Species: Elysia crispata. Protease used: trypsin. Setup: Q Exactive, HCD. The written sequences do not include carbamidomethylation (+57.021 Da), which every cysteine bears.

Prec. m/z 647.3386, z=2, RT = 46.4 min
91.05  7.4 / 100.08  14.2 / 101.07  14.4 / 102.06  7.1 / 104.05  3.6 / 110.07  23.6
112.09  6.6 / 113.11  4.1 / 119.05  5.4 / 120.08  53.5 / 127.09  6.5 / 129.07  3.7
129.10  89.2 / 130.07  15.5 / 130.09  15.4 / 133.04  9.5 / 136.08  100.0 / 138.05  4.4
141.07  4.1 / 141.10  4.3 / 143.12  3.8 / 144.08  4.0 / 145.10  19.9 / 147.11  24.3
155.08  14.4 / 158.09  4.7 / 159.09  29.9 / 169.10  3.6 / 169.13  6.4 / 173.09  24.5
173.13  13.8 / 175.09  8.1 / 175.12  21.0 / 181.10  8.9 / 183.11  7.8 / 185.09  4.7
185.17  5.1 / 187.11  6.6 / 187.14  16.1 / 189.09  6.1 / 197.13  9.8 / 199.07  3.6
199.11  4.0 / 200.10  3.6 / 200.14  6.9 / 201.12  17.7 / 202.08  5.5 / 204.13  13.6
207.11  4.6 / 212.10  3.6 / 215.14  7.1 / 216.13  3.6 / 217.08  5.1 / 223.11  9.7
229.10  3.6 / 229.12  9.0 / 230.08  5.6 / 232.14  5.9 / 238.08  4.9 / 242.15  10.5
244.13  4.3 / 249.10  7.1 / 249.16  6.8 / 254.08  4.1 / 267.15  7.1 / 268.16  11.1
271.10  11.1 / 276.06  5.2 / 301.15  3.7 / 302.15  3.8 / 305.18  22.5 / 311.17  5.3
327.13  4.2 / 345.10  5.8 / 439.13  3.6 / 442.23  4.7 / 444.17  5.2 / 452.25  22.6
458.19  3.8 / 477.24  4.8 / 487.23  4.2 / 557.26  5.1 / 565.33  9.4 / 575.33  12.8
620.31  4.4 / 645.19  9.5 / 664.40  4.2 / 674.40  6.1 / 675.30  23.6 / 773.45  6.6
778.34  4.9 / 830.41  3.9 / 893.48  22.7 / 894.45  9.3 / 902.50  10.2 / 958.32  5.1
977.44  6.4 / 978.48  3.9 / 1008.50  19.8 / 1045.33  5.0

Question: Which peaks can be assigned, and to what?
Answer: 147.11 (y1 +K) | 204.13 (y2 +G) | 305.18 (y3 +T) | 452.25 (y4 +F) | 565.33 (y5 +L) | 664.40 (y6 +V) | 893.48 (y9 +GGD) | 1008.50 (y10 +D) | 173.09 (b2 +AT) | 129.10 (y1-H2O) | 130.09 (y1-NH3) | 187.11 (y2-NH3) | 155.08 (b2-H2O) | 268.16 (b3-H2O) | 145.10 (a2) | 230.08 (internal-DGG) | 345.10 (internal-DGGD) | 120.08 (imm F)

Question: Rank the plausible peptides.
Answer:
  ATLDGGDVLFTGK: 99%

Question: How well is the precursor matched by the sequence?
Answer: +1.1 ppm, based on a calculated m/z of 647.3379.